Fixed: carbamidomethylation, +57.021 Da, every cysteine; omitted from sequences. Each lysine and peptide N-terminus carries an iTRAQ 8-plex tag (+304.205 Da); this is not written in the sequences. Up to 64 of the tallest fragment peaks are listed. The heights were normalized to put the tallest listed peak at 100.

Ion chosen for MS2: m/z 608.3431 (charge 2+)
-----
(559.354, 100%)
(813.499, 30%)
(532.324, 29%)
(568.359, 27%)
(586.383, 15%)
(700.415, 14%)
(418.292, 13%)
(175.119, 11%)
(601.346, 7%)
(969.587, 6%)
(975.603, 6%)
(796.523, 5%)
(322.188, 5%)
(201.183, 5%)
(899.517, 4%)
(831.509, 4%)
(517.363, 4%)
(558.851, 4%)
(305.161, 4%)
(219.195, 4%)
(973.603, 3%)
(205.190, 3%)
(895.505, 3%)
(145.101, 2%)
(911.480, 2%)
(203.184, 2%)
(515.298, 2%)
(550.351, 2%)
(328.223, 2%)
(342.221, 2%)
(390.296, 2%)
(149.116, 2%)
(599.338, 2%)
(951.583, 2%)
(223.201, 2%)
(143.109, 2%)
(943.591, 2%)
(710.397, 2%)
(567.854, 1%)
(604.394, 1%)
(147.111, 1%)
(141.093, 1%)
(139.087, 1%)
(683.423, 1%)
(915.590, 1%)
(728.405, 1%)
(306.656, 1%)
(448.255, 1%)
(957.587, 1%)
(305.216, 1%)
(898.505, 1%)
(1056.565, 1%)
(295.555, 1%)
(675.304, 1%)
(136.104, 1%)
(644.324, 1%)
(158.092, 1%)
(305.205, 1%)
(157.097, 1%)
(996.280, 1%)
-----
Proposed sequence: LVS(ph)PLFR, confident
Molecular formula: C47[13C]7H91N13[15N]O15P
Theoretical neutral mass: 1214.6731 Da
Mass error: -1.2 ppm
Intensity explained: 59%
Bonds covered: 5 of 6
Measured neutral mass: 1214.672 Da
Residues the ladder does not order: P4-L5
Ion assignments: 158.092 y1-NH3+ | 175.119 y1+ | 305.161 y2-NH3+ | 305.216 intact tag | 322.188 y2+ | 418.292 b1+ | 515.298 y4-NH3+ | 517.363 b2+ | 532.324 y4+ | 559.354 precursor-H3PO4++ | 586.383 b3-H3PO4+ | 599.338 precursor-H2O++ | 601.346 y5-H3PO4+ | 700.415 y6-H3PO4+ | 796.523 b5-H3PO4+ | 943.591 b6-H3PO4+

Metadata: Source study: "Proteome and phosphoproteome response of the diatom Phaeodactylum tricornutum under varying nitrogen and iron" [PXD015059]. Species of origin: Phaeodactylum tricornutum. Sample conditions: material: cells; fraction: fraction 2. Instrument used: LTQ Orbitrap Velos.